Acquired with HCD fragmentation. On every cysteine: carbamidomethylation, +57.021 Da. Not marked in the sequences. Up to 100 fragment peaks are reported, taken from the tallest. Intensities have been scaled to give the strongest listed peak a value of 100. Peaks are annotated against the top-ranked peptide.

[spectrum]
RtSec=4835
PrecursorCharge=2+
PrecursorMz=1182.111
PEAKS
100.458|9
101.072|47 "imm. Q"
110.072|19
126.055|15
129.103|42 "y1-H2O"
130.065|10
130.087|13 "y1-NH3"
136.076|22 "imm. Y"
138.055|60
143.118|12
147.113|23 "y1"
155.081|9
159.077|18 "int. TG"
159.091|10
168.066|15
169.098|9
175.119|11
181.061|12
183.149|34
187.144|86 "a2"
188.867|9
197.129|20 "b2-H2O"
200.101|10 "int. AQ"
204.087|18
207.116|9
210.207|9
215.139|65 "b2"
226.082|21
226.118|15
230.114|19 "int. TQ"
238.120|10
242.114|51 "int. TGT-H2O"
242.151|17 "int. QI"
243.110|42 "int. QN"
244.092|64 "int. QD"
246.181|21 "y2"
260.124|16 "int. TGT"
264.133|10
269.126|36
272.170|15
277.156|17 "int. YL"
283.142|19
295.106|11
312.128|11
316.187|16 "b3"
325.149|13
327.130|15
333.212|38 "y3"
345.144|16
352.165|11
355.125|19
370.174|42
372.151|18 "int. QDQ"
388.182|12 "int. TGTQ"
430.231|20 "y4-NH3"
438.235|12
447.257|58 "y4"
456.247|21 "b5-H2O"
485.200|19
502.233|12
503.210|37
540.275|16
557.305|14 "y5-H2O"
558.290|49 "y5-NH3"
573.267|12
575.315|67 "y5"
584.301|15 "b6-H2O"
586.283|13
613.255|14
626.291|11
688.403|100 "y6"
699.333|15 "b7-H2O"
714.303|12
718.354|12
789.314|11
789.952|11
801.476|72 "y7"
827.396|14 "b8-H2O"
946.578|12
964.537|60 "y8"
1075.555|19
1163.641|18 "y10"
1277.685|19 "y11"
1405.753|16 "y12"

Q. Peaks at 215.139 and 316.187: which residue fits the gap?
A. The gap equals 101.048 and corresponds to threonine (T), which has a residue mass of 101.048.

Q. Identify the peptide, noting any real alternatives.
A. TITGTQDQIQNAQYLLQNSVK
Conf.: 0.99

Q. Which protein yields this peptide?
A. Heterogeneous nuclear ribonucleoprotein K (HNRNPK, P61978), residues 436 to 456.

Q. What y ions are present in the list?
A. y1, y2, y3, y4, y5, y6, y7, y8, y10, y11 and y12.

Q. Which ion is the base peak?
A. m/z 688.403 is labelled y6, which refers to the last 6 residues (LQNSVK), charge 1+.